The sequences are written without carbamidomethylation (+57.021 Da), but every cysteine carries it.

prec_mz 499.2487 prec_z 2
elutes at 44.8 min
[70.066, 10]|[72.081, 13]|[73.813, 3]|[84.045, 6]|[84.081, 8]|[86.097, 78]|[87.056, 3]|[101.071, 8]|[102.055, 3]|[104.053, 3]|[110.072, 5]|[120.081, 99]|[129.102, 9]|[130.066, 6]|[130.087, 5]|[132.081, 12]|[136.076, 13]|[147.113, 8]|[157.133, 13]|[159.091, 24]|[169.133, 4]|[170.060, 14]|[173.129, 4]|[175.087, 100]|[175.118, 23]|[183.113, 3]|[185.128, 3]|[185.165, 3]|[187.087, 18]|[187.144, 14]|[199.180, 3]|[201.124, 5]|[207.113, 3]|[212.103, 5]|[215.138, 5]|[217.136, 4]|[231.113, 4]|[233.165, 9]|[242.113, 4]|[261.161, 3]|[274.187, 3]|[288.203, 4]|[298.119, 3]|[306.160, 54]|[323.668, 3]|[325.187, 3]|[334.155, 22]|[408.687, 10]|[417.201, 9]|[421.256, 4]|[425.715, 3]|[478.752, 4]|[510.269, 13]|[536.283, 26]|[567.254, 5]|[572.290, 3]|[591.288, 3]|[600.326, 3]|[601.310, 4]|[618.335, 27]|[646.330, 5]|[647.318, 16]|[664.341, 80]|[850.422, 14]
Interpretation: FWQS(fo)FVR (90%)
Chemical formula: C49H64N12O11
Precursor error: +1.1 ppm
Intensity explained: 47%
Source protein: Myofilin (PSYICH_LOCUS15409, A0A9P0D7X3)
Taxon: Psylliodes chrysocephalus
Annotated peaks: imm. F (120.081) | y5 (664.341) | a2 (306.160) | y4 (536.283) | imm. W (159.091) | y1 (175.118) | b2 (334.155) | y5-NH3 (647.318) | y6 (850.422) | imm. V (72.081) | y6-NH3²⁺ (417.201) | imm. Q (101.071) | imm. Q-NH3 (84.045) | y5-H2O (646.330) | y3 (421.256) | y6²⁺ (425.715) | y2 (274.187) | y5-H2O²⁺ (323.668)

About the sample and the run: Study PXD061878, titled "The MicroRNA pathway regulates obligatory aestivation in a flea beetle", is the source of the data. Sample from Psylliodes chrysocephalus. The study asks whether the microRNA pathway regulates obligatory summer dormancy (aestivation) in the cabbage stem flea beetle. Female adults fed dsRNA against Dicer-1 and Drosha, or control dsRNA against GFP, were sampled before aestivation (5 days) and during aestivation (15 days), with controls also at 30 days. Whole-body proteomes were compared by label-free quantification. The sample: material: whole body, adult females (pool of 4). Protease for the digest: trypsin. Precursors were fragmented using HCD; instrument: Q Exactive.